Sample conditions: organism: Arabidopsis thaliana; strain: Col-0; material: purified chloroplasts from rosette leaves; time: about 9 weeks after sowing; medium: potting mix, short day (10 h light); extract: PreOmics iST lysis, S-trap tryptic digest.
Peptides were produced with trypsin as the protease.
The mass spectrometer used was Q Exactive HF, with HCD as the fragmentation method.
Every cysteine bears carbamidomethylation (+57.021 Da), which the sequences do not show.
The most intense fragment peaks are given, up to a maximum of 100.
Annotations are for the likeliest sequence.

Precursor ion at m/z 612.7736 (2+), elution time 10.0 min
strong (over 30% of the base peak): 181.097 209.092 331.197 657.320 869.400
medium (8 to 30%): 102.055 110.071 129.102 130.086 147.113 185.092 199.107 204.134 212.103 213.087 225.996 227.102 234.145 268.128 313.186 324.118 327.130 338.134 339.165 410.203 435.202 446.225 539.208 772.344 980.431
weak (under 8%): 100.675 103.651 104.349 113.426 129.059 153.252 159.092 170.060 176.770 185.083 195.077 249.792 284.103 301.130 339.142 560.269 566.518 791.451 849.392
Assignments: 147.113: y1 +K; 234.145: y2 +S; 331.197: y3 +P; 446.225: y4 +D; 560.269: y5 +N; 657.320: y6 +P; 772.344: y7 +D; 869.400: y8 +P; 435.202: y8 2+; 227.102: b2 +EP; 129.102: y1-H2O; 130.086: y1-NH3; 313.186: y3-H2O; 980.431: y9-H2O; 209.092: b2-H2O; 338.134: b3-H2O; 102.055: a1; 199.107: a2; 185.092: PS internal; 212.103: PN internal; 213.087: PD internal; 327.130: DPN internal; 539.208: PDPND internal
Match: EPEPDPNDPSK
Confidence in the match: firm, 99%
Molecular formula: C51H77N13O22; Calculated monoisotopic mass: 1223.5306 Da; Precursor error: +1.7 ppm; Share of listed intensity explained: 74%; Bonds covered: 9 of 10; Measured neutral mass: 1223.533 Da